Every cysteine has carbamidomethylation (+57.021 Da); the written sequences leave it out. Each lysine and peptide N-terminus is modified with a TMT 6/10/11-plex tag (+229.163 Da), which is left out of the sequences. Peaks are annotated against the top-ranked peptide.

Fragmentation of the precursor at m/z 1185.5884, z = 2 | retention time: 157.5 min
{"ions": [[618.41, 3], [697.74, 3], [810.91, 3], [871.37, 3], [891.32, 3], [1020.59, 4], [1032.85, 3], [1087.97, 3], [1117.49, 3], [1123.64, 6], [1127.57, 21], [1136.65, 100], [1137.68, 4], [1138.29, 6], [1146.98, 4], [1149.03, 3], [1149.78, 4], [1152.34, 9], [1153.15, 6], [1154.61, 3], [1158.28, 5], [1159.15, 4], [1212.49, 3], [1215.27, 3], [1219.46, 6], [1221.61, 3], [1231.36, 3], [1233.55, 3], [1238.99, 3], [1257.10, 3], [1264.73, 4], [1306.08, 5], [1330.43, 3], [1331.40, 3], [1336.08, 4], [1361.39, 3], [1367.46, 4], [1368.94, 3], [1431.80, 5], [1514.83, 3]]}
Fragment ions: 618.41 y(3)+, 1020.59 y(7)+, 1149.78 y(8)+, 1264.73 y(9)+, 1431.80 y(10)+, 697.74 b(5)+, 1221.61 b(9)+, 1123.64 b(9)-H3PO4+, 1136.65 p-H3PO4++
Leading candidate: SLPVALES(+79.97)DEETGDELK
Estimated confidence: near certain, 98%
Lower-ranked matches: none in contention
Modified residues: phosphorylation on S8
From protein: Junctophilin-3 (Jph3, Q9ET77)
Residues: 699-715
Organism: Mus musculus
Observed mass: 2369.162 Da
Stretches of unproven order: S1-A5, L6-E7, E11-D14, E15-K17

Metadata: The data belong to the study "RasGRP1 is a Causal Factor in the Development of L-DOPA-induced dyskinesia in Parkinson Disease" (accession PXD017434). Derived from Mus musculus. Digestion: trypsin. Recorded with CID fragmentation (instrument: Orbitrap Fusion). Fragment tolerance: 0.5 m/z.